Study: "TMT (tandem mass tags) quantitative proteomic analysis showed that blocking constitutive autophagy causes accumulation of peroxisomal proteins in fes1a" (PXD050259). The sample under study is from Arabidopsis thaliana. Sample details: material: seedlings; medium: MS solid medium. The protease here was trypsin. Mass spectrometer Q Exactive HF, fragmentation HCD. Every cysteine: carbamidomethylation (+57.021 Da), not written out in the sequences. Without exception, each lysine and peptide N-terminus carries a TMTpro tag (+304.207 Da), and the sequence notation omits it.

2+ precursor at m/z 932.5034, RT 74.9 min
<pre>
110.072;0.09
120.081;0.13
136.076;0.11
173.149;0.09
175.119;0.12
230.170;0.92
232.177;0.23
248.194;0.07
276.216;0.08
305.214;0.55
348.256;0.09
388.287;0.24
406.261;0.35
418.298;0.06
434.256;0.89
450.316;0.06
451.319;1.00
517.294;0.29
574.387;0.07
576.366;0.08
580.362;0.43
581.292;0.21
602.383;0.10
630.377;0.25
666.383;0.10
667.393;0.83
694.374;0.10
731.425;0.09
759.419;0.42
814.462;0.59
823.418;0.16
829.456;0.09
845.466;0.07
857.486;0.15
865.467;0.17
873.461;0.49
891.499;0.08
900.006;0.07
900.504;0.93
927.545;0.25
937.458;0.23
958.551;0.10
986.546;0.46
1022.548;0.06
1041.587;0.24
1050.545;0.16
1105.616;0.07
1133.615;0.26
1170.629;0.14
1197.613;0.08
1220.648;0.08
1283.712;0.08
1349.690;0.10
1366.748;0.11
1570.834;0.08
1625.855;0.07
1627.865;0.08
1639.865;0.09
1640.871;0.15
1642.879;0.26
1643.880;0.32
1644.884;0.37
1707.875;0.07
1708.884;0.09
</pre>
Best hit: EM[+15.9949]LENLFSEK
Probability correct: 0.99
Other contenders: none
Mods: oxidation on M2
Mass error: -1.2 ppm
Matched intensity: 67%
Backbone bonds with an ion: 9 of 9
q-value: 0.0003
Order taken from the database: none
Peak assignments: 451.319 y1, 580.362 y2, 667.393 y3, 814.462 y4, 927.545 y5, 1041.587 y6, 1170.629 y7, 1283.712 y8, 434.256 b1, 581.292 b2, 694.374 b3, 823.418 b4, 937.458 b5, 1050.545 b6, 1197.613 b7, 1366.748 y9-CH4SO, 517.294 b2-CH4SO, 630.377 b3-CH4SO, 759.419 b4-CH4SO, 873.461 b5-CH4SO, 986.546 b6-CH4SO, 1133.615 b7-CH4SO, 1220.648 b8-CH4SO, 1349.690 b9-CH4SO, 406.261 a1, 666.383 a3, 1022.548 a6, 900.504 precursor-CH4SO^2, 120.081 immonium F, 305.214 intact tag